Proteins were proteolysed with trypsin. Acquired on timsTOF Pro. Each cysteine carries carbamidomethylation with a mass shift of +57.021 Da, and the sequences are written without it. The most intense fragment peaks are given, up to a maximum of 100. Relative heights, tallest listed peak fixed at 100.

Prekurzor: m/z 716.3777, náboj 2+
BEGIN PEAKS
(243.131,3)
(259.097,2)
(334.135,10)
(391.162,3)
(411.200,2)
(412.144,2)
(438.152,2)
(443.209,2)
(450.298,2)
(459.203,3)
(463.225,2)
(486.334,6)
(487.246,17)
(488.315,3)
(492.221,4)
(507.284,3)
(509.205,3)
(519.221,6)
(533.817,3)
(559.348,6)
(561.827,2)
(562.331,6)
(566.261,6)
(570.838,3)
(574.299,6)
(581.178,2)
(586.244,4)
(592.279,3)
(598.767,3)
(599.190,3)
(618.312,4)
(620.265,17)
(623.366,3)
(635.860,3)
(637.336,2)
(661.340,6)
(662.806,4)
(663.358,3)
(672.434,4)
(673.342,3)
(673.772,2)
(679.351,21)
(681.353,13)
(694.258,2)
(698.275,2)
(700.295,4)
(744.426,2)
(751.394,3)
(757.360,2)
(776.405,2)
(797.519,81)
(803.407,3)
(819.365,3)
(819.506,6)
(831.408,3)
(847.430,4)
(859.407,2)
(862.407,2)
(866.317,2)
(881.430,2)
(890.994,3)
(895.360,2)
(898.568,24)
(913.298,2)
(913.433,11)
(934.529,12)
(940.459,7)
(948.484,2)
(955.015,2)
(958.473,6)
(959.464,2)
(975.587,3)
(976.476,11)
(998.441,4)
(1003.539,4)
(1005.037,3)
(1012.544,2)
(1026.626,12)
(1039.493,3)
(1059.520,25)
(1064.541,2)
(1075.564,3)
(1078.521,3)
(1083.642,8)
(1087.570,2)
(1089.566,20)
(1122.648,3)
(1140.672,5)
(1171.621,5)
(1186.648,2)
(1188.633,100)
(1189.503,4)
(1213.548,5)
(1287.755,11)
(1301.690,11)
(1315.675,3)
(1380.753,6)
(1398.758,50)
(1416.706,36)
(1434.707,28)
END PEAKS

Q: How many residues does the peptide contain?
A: It has 12 residues.

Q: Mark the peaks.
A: 411.200: b3-H2O, 566.261: b4, 661.340: b5-H2O, 679.351: b5, 776.405: b6, 847.430: b7, 948.484: a8, 958.473: b8-H2O, 976.476: b8, 1003.539: y9, 1089.566: b9, 1188.633: b10

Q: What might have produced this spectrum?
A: EWLHLPAEIVPQ
Posterior probability: 99%

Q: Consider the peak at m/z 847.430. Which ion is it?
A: m/z 847.430, ion b7, the first 7 residues (EWLHLPA), charge 1+.

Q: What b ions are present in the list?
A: b4, b5, b6, b7, b8, b9 and b10.

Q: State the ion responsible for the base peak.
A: The peak at m/z 1188.633 comes from b10, that is, the first 10 residues (EWLHLPAEIV), charge 1+.

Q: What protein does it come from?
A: Plectin/eS10 N-terminal domain-containing protein (PDIGIT_LOCUS1496, A0A9W4XQ23), residues 164 to 175.